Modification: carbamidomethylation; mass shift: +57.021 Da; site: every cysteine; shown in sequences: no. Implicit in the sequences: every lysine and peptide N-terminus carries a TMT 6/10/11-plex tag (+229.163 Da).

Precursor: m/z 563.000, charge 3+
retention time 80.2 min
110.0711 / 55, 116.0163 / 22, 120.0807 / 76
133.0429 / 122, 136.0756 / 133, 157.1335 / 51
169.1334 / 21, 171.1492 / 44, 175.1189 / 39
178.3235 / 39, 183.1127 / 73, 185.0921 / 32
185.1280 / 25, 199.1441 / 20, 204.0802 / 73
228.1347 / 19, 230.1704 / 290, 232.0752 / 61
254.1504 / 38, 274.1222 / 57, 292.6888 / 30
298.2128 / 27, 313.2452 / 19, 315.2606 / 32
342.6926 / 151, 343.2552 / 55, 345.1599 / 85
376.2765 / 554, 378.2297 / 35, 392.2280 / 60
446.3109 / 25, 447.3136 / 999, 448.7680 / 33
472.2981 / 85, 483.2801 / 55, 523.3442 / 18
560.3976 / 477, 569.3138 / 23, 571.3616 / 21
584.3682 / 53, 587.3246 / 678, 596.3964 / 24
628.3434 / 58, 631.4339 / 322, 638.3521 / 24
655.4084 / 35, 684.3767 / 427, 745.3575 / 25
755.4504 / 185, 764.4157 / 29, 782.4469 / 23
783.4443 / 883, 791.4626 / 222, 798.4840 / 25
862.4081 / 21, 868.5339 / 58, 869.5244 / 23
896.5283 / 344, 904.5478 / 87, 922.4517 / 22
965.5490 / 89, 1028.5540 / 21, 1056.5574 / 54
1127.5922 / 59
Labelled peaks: y1 at 376.2765, y2 at 447.3136, y3 at 560.3976, y4 at 631.4339, y5 at 791.4626, y6 at 904.5478, b1 at 343.2552, b2 at 472.2981, b3 at 587.3246, b4 at 684.3767, b5 at 783.4443, b6 at 896.5283, b7 at 1056.5574, b8 at 1127.5922, b3-H2O at 569.3138, a1 at 315.2606, a5 at 755.4504, a6 at 868.5339, int. AL-CO at 157.1335, int. AL at 185.1280, int. CA-CO at 204.0802, int. CA at 232.0752, int. LC at 274.1222, int. LCA at 345.1599, immonium C(cam) at 133.0429, whole tag at 230.1704
Rank 1: LEDPVLCALAK (prob. 99%)
Modifications: only the fixed ones
Molecular formula: C70[13C]8H133N15[15N]2O21S
Calculated monoisotopic mass: 1685.9792 Da
Intensity explained: 80%
Bond coverage: 10 of 10
Precursor neutral mass: 1685.978 Da

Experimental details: The sample comes from Homo sapiens. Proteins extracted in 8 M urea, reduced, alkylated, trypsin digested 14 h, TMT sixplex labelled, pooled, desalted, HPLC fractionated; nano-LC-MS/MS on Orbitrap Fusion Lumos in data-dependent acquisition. Sample conditions: material: cultured cells. The enzyme used for digestion was trypsin. Instrument: Orbitrap Fusion Lumos, HCD.